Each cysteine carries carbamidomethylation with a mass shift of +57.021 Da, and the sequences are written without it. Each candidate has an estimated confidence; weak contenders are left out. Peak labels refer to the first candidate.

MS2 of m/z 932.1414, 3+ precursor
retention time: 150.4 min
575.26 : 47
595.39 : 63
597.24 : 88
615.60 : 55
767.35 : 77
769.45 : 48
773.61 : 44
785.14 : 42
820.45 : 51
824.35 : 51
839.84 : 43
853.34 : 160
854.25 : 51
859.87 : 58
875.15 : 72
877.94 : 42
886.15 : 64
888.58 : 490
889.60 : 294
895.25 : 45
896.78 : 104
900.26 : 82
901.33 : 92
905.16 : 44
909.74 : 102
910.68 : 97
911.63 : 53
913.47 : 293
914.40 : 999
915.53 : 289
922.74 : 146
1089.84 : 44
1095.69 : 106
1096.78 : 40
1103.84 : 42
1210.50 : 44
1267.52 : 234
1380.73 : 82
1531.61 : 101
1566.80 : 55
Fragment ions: no ion series assigned
Proposed peptide: unknown
Neutral mass: 2793.402 Da

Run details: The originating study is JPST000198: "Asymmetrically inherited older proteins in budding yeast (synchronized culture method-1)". Organism(s): Saccharomyces cerevisiae. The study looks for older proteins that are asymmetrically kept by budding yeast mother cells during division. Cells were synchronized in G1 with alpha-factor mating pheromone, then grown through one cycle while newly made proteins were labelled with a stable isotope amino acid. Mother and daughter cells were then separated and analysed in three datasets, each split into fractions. Recorded for this sample: material: daughter cells; treatment: alpha-factor synchronization; time: one cell cycle after G1 release; fraction: fraction 1. The sample was digested using trypsin. Spectra were acquired on LTQ Orbitrap. Fragment masses are of low resolution, good to about 0.5 m/z.